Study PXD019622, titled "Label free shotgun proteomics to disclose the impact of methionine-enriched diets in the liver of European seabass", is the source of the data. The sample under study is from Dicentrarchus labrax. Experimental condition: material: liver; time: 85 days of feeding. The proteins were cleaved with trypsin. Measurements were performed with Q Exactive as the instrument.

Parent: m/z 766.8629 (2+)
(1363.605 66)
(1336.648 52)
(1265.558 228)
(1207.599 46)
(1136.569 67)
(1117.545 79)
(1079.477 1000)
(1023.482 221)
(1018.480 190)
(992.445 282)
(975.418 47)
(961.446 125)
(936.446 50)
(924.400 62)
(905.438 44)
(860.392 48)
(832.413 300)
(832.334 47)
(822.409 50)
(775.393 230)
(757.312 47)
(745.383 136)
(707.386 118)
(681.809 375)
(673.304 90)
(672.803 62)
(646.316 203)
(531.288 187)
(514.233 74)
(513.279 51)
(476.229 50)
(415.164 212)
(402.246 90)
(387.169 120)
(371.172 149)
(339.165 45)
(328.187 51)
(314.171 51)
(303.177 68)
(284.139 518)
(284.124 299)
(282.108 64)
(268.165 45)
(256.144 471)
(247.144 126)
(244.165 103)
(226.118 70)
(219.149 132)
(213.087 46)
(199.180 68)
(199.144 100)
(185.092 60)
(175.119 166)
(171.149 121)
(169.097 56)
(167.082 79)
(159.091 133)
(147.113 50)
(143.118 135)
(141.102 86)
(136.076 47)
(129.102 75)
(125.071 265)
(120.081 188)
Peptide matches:
- GLPWSC(cam)SVDEVQR - 0.99
PTMs: carbamidomethylation on C6
Molecular formula: C65H101N19O22S
Matched intensity: 53%
Backbone bonds with an ion: 11 of 12
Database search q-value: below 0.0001
Taxon: Dicentrarchus labrax
Measured neutral mass: 1531.711 Da
Peak annotations:
  143.118 a2
  159.091 imm(W)
  175.119 y1
  256.144 internal PW-CO
  268.165 b3
  284.139 internal PW
  303.177 y2
  371.172 internal PWS
  402.246 y3
  513.279 y4-H2O
  531.288 y4
  646.316 y5
  672.803 y11-H2O++
  673.304 y11-H2O++ isotope
  681.809 y11++
  745.383 y6
  832.413 y7
  975.418 y8-NH3
  992.445 y8
  1079.477 y9
  1265.558 y10